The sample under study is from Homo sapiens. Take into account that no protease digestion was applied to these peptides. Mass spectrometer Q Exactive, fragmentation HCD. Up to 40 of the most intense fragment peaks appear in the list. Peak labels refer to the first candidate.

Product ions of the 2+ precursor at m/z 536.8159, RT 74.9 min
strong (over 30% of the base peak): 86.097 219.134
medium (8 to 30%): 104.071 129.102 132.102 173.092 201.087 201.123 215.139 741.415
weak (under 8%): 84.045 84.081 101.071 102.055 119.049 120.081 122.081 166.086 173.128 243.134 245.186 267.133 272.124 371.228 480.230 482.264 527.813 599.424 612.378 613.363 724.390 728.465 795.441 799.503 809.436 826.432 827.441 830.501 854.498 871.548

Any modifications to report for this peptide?
No, nothing to report.

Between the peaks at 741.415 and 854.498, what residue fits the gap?
Observed difference: 113.083. Matching residue: leucine or isoleucine (L/I). Residue mass: 113.084.

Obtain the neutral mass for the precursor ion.
From (m/z − 1.00728) × 2 we get 1071.617 Da.

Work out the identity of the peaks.
y1 (132.102), y2 (219.134), y7 (830.501), b2 (243.134), b3 (371.228), b6 (741.415), b7 (854.498), y2-H2O (201.123), b4-H2O (482.264), b6-NH3 (724.390), a2 (215.139), p-H2O++ (527.813), E-H2O immonium (84.045), K-NH3 immonium (84.081), L/I immonium (86.097), Q immonium (101.071), E immonium (102.055)

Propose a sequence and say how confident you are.
LEKELQISL (confidence 0.90)
Apparently also in the isolation window: AEAAEVILRV (2+, m/z 535.82): b2 (201.087), b3 (272.124), y5 (599.424), y6 (728.465), y7 (799.503)